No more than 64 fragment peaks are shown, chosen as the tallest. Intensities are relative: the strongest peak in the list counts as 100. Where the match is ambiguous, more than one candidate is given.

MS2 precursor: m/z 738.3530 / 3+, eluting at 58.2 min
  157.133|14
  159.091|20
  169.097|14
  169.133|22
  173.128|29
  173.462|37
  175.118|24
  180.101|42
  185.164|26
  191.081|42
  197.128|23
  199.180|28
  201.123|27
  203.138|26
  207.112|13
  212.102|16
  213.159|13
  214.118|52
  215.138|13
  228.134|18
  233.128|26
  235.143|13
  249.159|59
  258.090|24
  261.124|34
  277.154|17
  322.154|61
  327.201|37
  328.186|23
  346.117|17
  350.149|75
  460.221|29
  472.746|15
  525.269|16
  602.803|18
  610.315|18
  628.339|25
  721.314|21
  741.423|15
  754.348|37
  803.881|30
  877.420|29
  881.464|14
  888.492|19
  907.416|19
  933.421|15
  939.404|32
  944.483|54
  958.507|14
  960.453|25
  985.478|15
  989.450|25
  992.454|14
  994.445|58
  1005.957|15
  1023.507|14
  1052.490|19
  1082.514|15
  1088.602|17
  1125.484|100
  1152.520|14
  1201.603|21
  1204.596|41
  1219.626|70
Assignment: VNLIGEHTDYNGGHVFPC[+57.0215]AL - strong
PTMs: carbamidomethylation on C18
Monoisotopic mass: 2212.0371 Da
Explained intensity: 14%
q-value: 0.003
Measured neutral mass: 2212.037 Da
Peptide ends: one end was not made by the enzyme
Residues the ladder does not order: V1-N2, I4-H14, P17-C18, A19-L20
Ion assignments:
203.138	y2
214.118	b2
327.201	b3
460.221	y4
754.348	b14 2+
803.881	b15 2+
877.420	b16 2+
1005.957	b18 2+

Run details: enzyme=trypsin. Mass spectrometer Orbitrap Fusion, fragmentation HCD.